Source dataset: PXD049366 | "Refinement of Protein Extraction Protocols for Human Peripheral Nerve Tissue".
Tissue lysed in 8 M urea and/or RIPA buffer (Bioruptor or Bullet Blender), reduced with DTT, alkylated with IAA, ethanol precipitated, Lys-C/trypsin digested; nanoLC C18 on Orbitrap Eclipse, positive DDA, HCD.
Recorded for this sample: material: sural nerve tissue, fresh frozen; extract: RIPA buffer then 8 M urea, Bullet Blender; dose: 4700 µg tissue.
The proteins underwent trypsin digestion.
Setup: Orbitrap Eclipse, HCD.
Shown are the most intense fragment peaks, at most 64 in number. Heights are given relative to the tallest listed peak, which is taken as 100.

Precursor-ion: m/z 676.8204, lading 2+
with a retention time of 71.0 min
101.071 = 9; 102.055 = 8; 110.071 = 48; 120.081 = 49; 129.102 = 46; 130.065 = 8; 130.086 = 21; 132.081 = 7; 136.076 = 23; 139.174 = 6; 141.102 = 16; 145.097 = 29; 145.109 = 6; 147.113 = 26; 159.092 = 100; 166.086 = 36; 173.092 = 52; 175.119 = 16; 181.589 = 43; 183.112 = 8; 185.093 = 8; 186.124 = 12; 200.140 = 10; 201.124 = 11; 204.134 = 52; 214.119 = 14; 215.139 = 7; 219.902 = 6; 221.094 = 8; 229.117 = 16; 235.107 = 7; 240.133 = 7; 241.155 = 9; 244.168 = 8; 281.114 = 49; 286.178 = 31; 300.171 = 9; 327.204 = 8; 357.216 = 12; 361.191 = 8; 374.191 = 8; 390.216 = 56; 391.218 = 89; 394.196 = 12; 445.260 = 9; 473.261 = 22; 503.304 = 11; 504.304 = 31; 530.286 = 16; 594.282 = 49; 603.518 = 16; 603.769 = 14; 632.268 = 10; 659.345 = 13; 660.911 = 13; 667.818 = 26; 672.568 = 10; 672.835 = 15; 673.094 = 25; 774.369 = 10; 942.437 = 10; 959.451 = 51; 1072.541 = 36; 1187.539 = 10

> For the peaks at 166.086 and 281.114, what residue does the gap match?
gap=115.028; residue=aspartate (D); residue mass=115.027

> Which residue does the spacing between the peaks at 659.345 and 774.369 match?
It works out to 115.024, which fits aspartate (D) (residue mass 115.027).

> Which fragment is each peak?
101.07 (imm Q), 120.08 (imm F), 166.09 (y1), 281.11 (y2), 357.22 (b3), 394.20 (y3), 594.28 (b11^2), 659.35 (b6), 667.82 (precursor-H2O^2), 774.37 (b7), 942.44 (b9-NH3), 959.45 (b9), 1072.54 (b10), 1187.54 (b11)

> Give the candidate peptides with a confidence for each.
KLDTNSDGQLDF
Confidence: 99%

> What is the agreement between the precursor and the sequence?
Expected m/z 676.8201; deviation +0.5 ppm.

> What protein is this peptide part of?
Protein S100-A11 (S100A11, P31949), residues 66 to 77.

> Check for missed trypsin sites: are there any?
1, C-terminal to K1.

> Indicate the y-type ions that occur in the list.
y1, y2 and y3.